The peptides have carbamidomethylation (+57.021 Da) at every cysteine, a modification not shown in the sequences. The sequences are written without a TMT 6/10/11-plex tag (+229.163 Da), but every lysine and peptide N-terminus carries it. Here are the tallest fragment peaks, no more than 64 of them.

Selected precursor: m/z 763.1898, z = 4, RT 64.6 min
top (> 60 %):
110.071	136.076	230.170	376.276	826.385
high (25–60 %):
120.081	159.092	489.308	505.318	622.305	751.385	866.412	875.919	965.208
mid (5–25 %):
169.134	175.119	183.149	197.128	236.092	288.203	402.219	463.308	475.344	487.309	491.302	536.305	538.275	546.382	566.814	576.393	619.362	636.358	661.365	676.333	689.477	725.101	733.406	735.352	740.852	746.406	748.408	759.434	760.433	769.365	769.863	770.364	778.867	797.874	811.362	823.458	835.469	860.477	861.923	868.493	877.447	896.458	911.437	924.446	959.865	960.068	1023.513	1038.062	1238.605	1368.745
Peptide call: FLEEEVRPLLKPYGNEMAVK
How sure: 0.90
Alternatives: nothing close
Modifications: only the fixed ones
Elemental formula: C132[13C]12H232N29[15N]3O37S
Monoisotopic mass: 3048.7290 Da
Error: +0.3 ppm
Matched intensity: 30%
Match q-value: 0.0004
Precursor neutral mass: 3048.730 Da
Ion assignments: 120.081 -> imm(F), 136.076 -> imm(Y), 230.170 -> tag ion, 376.276 -> y1, 475.344 -> y2, 546.382 -> y3, 566.814 -> b7^2, 619.362 -> b3, 725.101 -> y15^3, 748.408 -> b4, 835.469 -> b17^3, 877.447 -> b5

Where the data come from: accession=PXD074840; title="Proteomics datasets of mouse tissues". Organism(s): Mus musculus. Digestion was done with trypsin. Recorded with HCD fragmentation (instrument: Orbitrap Exploris 240).